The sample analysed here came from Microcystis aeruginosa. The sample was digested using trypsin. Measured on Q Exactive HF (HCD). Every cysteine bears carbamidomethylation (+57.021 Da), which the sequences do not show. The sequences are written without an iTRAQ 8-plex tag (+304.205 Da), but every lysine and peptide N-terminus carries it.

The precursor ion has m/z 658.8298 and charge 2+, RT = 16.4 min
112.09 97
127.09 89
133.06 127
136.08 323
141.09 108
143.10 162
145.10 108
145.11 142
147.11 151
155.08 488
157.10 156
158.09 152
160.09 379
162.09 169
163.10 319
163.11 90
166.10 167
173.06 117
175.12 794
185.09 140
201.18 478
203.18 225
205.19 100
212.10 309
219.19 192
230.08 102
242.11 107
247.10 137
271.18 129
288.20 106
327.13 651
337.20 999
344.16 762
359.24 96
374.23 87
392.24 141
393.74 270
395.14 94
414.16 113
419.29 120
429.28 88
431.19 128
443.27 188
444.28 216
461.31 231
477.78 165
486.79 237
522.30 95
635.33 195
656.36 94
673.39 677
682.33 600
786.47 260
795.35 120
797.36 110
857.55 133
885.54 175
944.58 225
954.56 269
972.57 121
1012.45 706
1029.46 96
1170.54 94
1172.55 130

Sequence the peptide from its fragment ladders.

Precursor record: m/z 658.8298 | charge 2+ | neutral mass 1315.645 Da.

Take water plus a proton (19.018) as the start and read the y series from the C-terminus:
y1 175.12: +156.10 = R
y2 288.20: +113.08 = L/I
y3 359.24: +71.04 = A
y4 522.30: +163.06 = Y
y5 682.33: +160.03 = C(+57.02)
y6 797.36: +115.03 = D
End of the y ladder to MH+: 519.29 = maybe N + T, or Q + S, after taking off the terminal +304.21; order not shown

With a proton (1.007) as the starting point, the b ladder from the N-terminus reads:
b1 392.24: +391.23 = S with the terminal +304.21
b3 635.33: +243.09 = maybe D + Q, or E + N, or G + W; order not shown
b4 795.35: +160.02 = C(+57.02)
b6 1029.46: +234.11 = maybe A + Y, or F + S, or H + P; order not shown
Interval from the last b ion to the full peptide (MH+ less H2O): 269.18 = maybe L/I + R; order not shown

Given the precursor mass, the b ion at 392.24 and the y ion at 797.36 break bonds that are 128.06 apart: Q

Match = SQDCYALR, mass (calc.) = 1315.650 Da. The steps do not tell L from I, so the letters chosen there are not shown by the ladders.

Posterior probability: 99%
Identified fragments: 112.09 is immonium R-NH3, 136.08 is immonium Y, 158.09 is y1-NH3, 175.12 is y1, 271.18 is y2-NH3, 288.20 is y2, 359.24 is y3, 392.24 is b1, 395.14 is int(CYA), 522.30 is y4, 635.33 is b3, 682.33 is y5, 795.35 is b4, 797.36 is y6, 1029.46 is b6